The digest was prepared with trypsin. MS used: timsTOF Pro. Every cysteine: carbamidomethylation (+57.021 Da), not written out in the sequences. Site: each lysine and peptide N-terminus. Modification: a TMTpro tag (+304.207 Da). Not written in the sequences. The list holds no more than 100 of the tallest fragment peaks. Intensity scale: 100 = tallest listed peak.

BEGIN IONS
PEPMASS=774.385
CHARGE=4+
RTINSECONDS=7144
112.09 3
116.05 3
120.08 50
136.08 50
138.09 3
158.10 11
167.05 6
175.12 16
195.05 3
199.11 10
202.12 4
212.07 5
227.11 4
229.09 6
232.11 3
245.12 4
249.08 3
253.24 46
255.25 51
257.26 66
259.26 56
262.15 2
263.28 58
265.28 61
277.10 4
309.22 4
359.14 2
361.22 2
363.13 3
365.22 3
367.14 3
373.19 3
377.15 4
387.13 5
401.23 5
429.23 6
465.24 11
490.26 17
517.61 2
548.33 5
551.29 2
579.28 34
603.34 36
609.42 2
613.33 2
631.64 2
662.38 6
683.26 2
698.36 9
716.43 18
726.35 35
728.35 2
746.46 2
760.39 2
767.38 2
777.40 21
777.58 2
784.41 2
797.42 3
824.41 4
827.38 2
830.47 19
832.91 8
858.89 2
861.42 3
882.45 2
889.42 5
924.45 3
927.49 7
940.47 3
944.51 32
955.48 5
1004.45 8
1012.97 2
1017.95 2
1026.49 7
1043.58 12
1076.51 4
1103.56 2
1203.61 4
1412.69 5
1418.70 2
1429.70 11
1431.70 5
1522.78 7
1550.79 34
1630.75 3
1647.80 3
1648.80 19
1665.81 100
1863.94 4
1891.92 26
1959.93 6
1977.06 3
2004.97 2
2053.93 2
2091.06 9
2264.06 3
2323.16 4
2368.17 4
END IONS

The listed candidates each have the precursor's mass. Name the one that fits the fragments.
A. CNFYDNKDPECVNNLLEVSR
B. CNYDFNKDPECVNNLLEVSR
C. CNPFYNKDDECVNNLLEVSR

It's A: CNFYDNKDPECVNNLLEVSR. Matched ions (b and y): 23 for A, 20 for B and 14 for C.

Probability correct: 0.99
Peak identities:
120.08	imm F
136.08	imm Y
175.12	y(1)
229.09	int NN
245.12	y(2)-NH3
262.15	y(2)
361.22	y(3)
387.13	int PEC
429.23	int LEVS
465.24	b(1)
490.26	y(4)
548.33	int KD
551.29	a(2)
579.28	b(2)
603.34	y(5)
662.38	int DNK
698.36	a(3)
716.43	y(6)
726.35	b(3)
767.38	b(7)-NH3²⁺
777.40	int DNKD
824.41	b(8)-H2O²⁺
830.47	y(7)
861.42	a(4)
889.42	b(4)
927.49	y(8)-NH3
944.51	y(8)
1004.45	b(5)
1017.95	b(11)-NH3²⁺
1026.49	b(11)²⁺
1043.58	y(9)
1103.56	y(16)²⁺
1203.61	y(10)
1412.69	y(12)-NH3
1429.70	y(12)
1550.79	b(7)
1647.80	b(8)-H2O
1648.80	b(8)-NH3
1665.81	b(8)
1891.92	b(10)
1977.06	y(14)
2091.06	y(15)